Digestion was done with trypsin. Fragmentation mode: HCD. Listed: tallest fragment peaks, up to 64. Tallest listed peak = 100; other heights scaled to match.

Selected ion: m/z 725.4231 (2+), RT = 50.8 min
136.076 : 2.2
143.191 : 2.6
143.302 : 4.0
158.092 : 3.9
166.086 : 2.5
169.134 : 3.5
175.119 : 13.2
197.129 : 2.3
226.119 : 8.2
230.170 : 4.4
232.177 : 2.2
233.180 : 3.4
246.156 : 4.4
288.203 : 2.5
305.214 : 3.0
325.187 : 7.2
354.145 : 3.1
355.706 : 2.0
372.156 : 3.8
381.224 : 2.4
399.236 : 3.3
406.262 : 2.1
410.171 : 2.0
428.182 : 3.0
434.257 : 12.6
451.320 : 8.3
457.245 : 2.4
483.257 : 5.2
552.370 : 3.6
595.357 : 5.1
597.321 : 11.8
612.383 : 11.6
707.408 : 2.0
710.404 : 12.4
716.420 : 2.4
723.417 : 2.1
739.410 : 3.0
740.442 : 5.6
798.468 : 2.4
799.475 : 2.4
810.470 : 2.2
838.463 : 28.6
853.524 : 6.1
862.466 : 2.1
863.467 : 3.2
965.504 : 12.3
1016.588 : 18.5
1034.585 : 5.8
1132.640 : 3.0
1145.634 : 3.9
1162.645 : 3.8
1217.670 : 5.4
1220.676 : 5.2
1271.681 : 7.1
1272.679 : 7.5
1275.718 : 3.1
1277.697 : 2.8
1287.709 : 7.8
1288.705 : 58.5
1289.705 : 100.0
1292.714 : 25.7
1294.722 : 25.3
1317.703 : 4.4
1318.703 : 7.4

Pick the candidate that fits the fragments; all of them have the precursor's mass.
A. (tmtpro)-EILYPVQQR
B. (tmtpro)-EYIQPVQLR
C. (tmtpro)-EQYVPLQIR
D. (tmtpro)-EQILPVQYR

B = (tmtpro)-EYIQPVQLR. Number of matched b and y ions: 4 for A, 13 for B, 7 for C and 4 for D.

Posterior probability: 99%
Matched peaks: 136.076 is imm(Y) | 158.092 is y1-NH3+ | 175.119 is y1+ | 288.203 is y2+ | 305.214 is whole tag | 325.187 is internal QPV | 399.236 is y3-NH3+ | 406.262 is a1+ | 434.257 is b1+ | 595.357 is y5-NH3+ | 597.321 is b2+ | 612.383 is y5+ | 710.404 is b3+ | 716.420 is precursor-H2O++ | 723.417 is y6-NH3+ | 740.442 is y6+ | 810.470 is a4+ | 838.463 is b4+ | 853.524 is y7+ | 1016.588 is y8+ | 1034.585 is b6+ | 1162.645 is b7+ | 1275.718 is b8+